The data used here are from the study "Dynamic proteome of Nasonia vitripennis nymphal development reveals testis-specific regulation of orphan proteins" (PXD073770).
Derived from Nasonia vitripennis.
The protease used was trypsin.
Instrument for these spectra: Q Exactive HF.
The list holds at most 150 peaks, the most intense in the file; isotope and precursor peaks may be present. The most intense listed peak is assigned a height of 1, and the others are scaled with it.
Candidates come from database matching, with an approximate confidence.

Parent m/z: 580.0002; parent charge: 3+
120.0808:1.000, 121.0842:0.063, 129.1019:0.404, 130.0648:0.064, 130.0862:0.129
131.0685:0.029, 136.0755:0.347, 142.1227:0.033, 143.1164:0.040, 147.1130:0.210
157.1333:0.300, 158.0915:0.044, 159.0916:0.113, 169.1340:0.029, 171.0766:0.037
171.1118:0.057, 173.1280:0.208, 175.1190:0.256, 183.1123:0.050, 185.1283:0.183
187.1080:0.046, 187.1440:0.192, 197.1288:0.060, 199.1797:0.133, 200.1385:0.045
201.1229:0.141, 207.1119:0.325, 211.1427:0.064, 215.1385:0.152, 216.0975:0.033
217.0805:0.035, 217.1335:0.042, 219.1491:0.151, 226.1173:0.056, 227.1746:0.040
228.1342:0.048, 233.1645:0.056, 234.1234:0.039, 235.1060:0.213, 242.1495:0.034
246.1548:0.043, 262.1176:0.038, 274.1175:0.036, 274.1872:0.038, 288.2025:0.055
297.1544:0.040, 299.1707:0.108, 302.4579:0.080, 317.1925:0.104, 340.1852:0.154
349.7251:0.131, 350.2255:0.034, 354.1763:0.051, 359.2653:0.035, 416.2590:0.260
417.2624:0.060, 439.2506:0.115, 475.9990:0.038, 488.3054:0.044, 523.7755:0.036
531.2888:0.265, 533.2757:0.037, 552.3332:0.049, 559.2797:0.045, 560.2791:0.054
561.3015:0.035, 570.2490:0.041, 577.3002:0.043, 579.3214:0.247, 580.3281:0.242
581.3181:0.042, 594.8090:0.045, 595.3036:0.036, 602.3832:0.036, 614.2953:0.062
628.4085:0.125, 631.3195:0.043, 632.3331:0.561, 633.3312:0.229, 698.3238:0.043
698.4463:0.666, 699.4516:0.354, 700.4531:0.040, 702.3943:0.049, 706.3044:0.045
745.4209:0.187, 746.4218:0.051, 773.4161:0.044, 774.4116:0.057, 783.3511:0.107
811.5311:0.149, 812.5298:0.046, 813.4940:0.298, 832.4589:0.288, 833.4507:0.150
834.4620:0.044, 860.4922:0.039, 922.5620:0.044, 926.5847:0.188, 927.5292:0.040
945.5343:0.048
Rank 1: AINFGAGPAQLPLEVLK
Match probability: 99%
Competing matches: -
Modifications: none
Formula: C81H132N20O22
Share of listed intensity explained: 36%
Protein match: phosphoserine transaminase (100116064, A0A7M7LLB6)
Protein positions: 9-25
Taxon: Nasonia vitripennis
Order taken from the database: A1-I2, F4-G7, P8-Q10, P12-L13, V15-L16
Matched peaks: 120.0808 imm. F, 121.0842 imm. F isotope, 129.1019 y1-H2O, 130.0862 y1-NH3, 147.1130 y1, 157.1333 a2, 185.1283 b2, 226.1173 internal AGP, 297.1544 internal PAQ, 299.1707 b3, 340.1852 internal PLE, 349.7251 y6^2, 350.2255 y6^2 isotope, 354.1763 internal GPAQ, 359.2653 y3, 488.3054 y4, 614.2953 b7-NH3, 631.3195 b7, 698.4463 y6, 699.4516 y6 isotope, 700.4531 y6 2nd isotope, 811.5311 y7, 812.5298 y7 isotope, 922.5620 y8-NH3